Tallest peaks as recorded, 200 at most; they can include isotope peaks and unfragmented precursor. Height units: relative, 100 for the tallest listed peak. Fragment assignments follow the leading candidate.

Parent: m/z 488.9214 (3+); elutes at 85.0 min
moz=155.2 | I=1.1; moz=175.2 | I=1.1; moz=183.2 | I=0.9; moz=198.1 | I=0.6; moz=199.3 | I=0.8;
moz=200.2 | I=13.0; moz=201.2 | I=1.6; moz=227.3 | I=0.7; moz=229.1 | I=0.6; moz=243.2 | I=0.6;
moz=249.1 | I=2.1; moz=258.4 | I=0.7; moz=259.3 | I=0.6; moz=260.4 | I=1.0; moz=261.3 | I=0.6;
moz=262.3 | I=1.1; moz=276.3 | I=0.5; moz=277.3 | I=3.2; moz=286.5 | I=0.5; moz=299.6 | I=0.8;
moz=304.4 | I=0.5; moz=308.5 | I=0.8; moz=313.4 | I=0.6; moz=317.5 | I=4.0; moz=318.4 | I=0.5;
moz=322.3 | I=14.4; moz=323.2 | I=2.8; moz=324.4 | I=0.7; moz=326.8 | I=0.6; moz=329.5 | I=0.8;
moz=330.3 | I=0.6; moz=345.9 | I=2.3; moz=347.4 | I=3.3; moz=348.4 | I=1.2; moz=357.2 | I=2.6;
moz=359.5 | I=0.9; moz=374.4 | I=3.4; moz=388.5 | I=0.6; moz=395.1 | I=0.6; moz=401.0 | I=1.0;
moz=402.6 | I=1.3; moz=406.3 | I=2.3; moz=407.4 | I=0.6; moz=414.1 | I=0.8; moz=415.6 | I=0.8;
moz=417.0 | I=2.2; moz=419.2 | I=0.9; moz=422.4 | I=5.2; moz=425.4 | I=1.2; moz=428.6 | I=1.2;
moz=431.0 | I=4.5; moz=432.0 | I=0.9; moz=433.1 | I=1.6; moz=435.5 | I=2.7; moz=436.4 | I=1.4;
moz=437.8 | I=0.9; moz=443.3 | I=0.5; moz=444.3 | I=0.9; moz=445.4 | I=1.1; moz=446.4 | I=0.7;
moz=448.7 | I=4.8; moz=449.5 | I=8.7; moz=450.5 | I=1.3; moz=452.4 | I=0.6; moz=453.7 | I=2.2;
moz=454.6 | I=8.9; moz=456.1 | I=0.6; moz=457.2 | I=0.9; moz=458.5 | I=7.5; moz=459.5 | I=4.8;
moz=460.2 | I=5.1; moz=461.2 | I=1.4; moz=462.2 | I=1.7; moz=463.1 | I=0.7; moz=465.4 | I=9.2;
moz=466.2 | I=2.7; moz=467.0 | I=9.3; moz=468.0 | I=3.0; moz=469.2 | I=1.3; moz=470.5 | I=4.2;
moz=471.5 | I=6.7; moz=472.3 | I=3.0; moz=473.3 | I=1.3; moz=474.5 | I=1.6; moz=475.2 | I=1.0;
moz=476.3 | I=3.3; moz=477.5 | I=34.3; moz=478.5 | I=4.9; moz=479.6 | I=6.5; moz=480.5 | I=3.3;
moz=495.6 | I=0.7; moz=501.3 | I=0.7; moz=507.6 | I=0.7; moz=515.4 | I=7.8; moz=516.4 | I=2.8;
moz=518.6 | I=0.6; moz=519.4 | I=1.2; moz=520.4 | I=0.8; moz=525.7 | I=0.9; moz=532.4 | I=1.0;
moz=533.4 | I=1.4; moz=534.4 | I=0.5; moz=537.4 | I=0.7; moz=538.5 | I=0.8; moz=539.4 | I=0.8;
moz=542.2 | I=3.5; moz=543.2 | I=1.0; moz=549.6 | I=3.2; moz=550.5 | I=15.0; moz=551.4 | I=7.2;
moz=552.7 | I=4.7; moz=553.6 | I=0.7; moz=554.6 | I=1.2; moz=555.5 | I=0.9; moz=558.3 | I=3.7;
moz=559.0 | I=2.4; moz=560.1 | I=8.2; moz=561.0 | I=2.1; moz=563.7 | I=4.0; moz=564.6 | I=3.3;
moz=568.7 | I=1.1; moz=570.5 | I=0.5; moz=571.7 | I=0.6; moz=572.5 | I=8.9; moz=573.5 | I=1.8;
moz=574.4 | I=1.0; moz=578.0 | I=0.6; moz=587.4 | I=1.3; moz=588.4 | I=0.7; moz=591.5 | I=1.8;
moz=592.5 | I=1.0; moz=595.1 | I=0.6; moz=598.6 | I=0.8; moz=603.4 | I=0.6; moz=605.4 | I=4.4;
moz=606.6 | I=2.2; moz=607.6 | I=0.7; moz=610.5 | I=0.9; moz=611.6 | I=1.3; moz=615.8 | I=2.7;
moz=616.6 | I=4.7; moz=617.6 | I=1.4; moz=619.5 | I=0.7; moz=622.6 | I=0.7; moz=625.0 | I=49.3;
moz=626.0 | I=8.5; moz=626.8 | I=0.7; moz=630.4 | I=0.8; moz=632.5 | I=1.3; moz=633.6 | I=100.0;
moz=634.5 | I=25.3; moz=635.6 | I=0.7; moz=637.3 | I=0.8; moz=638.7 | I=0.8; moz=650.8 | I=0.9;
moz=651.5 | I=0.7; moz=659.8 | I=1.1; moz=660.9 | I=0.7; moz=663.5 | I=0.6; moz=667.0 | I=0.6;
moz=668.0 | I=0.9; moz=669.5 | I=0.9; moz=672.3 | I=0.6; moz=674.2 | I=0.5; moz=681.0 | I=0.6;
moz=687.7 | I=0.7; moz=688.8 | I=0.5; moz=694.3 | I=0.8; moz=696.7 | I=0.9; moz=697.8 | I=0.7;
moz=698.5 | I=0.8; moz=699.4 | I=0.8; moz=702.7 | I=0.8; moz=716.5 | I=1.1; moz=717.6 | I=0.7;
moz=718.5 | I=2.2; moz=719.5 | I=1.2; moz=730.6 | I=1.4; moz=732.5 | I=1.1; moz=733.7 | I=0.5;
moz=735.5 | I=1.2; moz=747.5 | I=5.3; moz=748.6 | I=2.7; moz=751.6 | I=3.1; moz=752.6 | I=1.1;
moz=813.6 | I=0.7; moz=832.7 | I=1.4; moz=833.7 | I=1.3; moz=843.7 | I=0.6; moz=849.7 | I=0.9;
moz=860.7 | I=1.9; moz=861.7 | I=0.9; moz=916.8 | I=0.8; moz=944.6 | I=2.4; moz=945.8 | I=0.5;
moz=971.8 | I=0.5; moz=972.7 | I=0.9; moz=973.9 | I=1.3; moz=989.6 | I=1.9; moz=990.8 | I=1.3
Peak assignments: none made
Call: unassigned

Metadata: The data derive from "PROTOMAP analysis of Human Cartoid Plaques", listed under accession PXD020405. The biological source of the sample is Homo sapiens. Recorded for this sample: material: carotid atherosclerotic plaque tissue; clinical group: carotid atherosclerosis; method: SDS-PAGE in-gel tryptic digest, label-free LC-MS/MS; fraction: gel band 7. Protease: trypsin. Fragmentation = CID. Low-resolution MS/MS; allow 0.5 m/z on fragment masses.